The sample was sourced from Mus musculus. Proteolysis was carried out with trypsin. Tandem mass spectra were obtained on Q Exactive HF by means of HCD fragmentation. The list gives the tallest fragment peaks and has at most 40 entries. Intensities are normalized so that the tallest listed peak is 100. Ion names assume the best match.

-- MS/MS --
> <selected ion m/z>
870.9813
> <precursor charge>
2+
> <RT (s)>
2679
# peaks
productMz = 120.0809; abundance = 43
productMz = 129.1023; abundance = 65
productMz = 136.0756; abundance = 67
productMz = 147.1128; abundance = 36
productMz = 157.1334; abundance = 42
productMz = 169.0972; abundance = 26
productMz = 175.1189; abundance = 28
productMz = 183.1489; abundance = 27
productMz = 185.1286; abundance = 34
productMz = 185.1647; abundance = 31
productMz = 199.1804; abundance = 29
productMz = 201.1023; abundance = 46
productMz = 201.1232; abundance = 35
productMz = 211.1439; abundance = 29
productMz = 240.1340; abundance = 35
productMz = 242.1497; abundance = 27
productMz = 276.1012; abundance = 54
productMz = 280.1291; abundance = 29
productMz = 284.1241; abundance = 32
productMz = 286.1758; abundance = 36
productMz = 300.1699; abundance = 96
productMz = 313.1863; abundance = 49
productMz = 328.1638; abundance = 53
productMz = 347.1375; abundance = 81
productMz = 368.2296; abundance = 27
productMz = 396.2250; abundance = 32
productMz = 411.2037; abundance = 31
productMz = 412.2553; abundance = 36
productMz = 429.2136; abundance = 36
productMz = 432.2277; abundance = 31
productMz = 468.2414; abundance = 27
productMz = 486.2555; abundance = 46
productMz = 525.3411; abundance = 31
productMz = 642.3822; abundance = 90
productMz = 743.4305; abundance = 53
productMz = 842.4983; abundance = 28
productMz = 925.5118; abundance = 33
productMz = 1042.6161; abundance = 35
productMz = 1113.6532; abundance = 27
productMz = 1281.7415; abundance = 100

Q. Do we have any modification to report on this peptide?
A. Yes - oxidation on M5.

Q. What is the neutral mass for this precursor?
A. By the relation M = (m/z − 1.00728) × 2, M is 1739.948 Da.

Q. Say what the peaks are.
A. y13 at 1281.7415, y6 at 642.3822, y1-H2O at 129.1023, int(AGM(+15.99)) at 276.1012, y7 at 743.4305, b4 at 313.1863, a2 at 157.1334, y1 at 147.1128, int(PAA) at 240.1340, y10 at 1042.6161, b2 at 185.1286, b5-CH4SO at 396.2250, int(PAD) at 284.1241, y8 at 842.4983, int(IAG) at 242.1497, y11 at 1113.6532

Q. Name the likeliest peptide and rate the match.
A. AIAGM(+15.99)PAASLVTPADVIK
Est. probability: 0.99

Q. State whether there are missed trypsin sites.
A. None.

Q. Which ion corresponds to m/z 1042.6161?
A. Ion: y10. m/z: 1042.6161. Corresponds to the last 10 residues (SLVTPADVIK), charge 1+.

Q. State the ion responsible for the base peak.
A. The signal at m/z 1281.7415 is annotated y13: the last 13 residues (PAASLVTPADVIK), charge 1+.